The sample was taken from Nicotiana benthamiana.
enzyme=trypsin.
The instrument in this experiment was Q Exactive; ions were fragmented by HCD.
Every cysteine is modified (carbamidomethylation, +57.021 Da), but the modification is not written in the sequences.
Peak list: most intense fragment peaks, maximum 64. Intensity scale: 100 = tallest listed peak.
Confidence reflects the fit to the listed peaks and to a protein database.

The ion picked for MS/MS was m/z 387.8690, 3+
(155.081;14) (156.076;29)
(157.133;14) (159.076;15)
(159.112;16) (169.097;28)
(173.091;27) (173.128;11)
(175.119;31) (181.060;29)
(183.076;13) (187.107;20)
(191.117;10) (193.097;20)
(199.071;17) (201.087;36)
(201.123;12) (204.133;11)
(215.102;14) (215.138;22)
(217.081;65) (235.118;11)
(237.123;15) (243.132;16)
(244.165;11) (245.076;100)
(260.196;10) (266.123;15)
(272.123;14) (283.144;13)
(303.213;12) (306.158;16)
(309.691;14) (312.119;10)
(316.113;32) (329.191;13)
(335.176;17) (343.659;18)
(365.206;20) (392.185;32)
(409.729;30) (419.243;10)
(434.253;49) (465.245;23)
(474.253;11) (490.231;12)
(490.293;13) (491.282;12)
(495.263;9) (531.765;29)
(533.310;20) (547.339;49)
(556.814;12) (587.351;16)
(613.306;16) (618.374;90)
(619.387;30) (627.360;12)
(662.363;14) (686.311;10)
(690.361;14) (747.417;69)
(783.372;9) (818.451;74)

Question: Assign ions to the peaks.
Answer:
* 303.21 = y2+
* 434.25 = y3+
* 547.34 = y4+
* 618.37 = y5+
* 309.69 = y5++
* 747.42 = y6+
* 818.45 = y7+
* 409.73 = y7++
* 474.25 = y8++
* 531.77 = y9++
* 215.10 = b2+
* 365.21 = y6-H2O++
* 465.25 = y8-H2O++
* 187.11 = a2+
* 272.12 = int AEA
* 316.11 = int DEA

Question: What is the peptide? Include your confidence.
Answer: VDEAEALMRK
How sure: 0.99

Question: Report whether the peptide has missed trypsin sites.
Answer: Yes: after R9 (1 in all).

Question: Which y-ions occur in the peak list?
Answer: y2, y3, y4, y5, y6, y7, y8 and y9.

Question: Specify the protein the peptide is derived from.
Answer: Luc7-like protein 3 (LOC104241773, A0A1U7XVR4, Nicotiana sylvestris), residues 154 to 163; number of other genes with the same peptide: 1.

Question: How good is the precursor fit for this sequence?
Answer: Expected m/z 387.8693; deviation -0.7 ppm.